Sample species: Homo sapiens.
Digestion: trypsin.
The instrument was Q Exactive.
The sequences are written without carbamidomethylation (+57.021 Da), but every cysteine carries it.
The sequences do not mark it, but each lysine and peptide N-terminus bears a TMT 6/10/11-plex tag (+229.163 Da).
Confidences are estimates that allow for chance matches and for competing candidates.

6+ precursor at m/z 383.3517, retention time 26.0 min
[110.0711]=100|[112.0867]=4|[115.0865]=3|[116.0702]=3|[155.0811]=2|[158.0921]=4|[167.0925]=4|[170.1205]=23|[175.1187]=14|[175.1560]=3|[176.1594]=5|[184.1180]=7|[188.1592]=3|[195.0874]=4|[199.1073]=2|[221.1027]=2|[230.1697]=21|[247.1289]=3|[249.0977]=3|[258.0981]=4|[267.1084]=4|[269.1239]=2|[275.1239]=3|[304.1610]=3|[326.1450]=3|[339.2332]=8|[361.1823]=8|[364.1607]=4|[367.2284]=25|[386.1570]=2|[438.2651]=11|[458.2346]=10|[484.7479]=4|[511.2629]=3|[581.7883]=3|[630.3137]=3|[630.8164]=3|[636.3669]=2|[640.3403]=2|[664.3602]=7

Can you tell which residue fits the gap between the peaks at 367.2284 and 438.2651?
The separation is 71.0367, consistent with alanine (A) at residue mass 71.0371.

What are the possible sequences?
HAPEHHPGHGDRLS[Phospho]PGER
Estimated probability: 0.99
Lower-ranked matches: none in contention

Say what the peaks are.
imm. H (110.0711); imm. R-NH3 (112.0867); int(PG) (155.0811); y1-NH3+ (158.0921); int(GH-CO) (167.0925); y1+ (175.1187); b1++ (184.1180); int(GH) (195.0874); whole tag (230.1697); int(HH-CO) (247.1289); int(EH-H2O) (249.0977); int(EH) (267.1084); int(HH) (275.1239); y2+ (304.1610); a1+ (339.2332); y3+ (361.1823); int(PEH) (364.1607); b1+ (367.2284); b2+ (438.2651); y4+ (458.2346); y9-H3PO4++ (484.7479); y11-H3PO4++ (581.7883); y12-H3PO4++ (630.3137); y12-H3PO4++ iso1 (630.8164); a4+ (636.3669); y6-H3PO4+ (640.3403); b4+ (664.3602)